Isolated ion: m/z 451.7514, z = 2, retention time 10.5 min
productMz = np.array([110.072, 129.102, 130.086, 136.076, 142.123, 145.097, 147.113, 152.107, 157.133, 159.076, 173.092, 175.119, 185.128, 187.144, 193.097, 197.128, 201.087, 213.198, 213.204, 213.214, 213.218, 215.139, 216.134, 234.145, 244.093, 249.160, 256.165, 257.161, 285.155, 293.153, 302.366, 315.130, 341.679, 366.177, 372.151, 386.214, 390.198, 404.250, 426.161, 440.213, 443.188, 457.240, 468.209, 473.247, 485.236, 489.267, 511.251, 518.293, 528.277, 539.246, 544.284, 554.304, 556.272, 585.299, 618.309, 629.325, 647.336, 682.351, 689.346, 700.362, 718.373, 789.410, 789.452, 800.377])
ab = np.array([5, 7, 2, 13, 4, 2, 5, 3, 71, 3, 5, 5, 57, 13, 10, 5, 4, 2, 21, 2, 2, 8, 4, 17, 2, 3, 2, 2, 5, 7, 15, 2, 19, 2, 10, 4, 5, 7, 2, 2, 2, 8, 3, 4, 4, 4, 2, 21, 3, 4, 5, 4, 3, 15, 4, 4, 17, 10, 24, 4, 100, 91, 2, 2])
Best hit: IAAENGISK (confidence 0.99)
Mods: none
Theoretical neutral mass: 901.4869 Da
Error: +1.5 ppm
Bonds covered: 8 of 8
Measured neutral mass: 901.488 Da
Peak labels: 718.373 [y7+], 789.410 [y8+], 157.133 [a2+], 185.128 [b2+], 518.293 [y5+], 647.336 [y6+], 234.145 [y2+], 372.151 [internal AENG], 404.250 [y4+], 129.102 [y1-H2O+], 147.113 [y1+], 173.092 [internal AE-CO], 285.155 [internal NGI], 629.325 [y6-H2O+], 539.246 [b6-NH3+], 216.134 [y2-H2O+], 700.362 [y7-H2O+], 201.087 [internal AE], 528.277 [a6+], 556.272 [b6+], 256.165 [b3+], 244.093 [internal EN], 130.086 [y1-NH3+], 315.130 [internal AEN]

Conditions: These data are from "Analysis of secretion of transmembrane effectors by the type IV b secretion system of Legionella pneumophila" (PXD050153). The sample comes from Legionella pneumophila. Digestion: trypsin. Instrument = Q Exactive; fragmentation = HCD.